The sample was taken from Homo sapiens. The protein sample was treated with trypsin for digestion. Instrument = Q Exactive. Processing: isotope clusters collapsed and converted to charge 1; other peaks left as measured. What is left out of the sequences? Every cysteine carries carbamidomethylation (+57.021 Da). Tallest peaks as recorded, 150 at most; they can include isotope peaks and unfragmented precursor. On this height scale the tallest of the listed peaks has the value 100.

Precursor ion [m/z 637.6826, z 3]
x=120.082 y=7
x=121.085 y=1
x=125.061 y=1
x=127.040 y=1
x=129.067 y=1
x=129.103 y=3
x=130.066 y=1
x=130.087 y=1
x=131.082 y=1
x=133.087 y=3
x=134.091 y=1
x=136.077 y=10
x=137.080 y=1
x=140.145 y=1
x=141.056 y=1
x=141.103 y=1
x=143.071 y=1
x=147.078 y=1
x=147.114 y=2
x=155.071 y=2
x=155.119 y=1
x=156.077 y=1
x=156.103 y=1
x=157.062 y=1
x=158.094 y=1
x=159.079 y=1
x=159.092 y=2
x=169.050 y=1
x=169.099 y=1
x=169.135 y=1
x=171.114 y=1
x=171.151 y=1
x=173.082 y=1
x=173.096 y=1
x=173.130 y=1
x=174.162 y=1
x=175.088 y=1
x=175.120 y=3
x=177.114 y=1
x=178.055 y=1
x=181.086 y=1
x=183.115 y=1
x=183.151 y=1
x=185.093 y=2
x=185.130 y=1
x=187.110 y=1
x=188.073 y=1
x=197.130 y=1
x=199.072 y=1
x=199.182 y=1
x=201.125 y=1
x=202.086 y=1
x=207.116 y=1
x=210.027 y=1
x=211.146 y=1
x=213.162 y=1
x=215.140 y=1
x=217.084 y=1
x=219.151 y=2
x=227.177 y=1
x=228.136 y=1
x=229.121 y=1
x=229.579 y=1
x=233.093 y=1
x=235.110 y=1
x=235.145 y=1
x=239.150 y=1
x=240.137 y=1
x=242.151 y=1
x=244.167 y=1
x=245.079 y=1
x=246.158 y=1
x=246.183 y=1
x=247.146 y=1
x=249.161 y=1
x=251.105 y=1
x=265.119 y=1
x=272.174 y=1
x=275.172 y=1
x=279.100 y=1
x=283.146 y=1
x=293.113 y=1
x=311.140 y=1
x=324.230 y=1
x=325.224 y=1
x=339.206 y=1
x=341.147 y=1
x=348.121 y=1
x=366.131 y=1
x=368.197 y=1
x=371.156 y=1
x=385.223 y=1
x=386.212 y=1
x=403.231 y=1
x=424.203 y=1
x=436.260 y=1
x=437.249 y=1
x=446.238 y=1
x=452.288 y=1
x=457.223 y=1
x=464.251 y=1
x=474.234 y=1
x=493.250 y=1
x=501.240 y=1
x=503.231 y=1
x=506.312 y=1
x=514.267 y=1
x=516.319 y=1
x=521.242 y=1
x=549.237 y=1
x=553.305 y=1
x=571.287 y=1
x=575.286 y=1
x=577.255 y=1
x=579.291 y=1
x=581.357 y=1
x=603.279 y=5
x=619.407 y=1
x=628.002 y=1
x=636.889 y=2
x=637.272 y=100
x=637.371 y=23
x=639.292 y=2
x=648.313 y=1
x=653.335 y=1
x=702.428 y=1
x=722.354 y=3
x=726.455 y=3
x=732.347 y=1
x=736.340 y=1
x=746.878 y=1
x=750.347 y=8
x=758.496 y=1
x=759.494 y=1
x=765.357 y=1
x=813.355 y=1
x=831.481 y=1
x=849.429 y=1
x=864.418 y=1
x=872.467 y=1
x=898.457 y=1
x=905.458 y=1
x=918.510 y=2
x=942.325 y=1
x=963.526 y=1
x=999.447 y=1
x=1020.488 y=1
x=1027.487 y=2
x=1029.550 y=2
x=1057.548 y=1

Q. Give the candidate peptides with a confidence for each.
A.
#1 RSTEEFPPLQPILQQK (0.99)

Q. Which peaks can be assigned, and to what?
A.
m/z 120.082: immonium F
m/z 121.085: immonium F 13C
m/z 129.103: y1-H2O
m/z 130.087: y1-NH3
m/z 147.114: y1
m/z 275.172: y2
m/z 324.230: int(PIL)
m/z 339.206: int(PLQ)
m/z 385.223: y3-H2O
m/z 403.231: y3
m/z 424.203: b7(2+)
m/z 436.260: int(PPLQ)
m/z 446.238: a4
m/z 452.288: int(LQPI)
m/z 474.234: b4
m/z 516.319: y4
m/z 575.286: a5
m/z 581.357: y10(2+)
m/z 603.279: b5
m/z 722.354: a6
m/z 726.455: y6
m/z 750.347: b6
m/z 1029.550: a9
m/z 1057.548: b9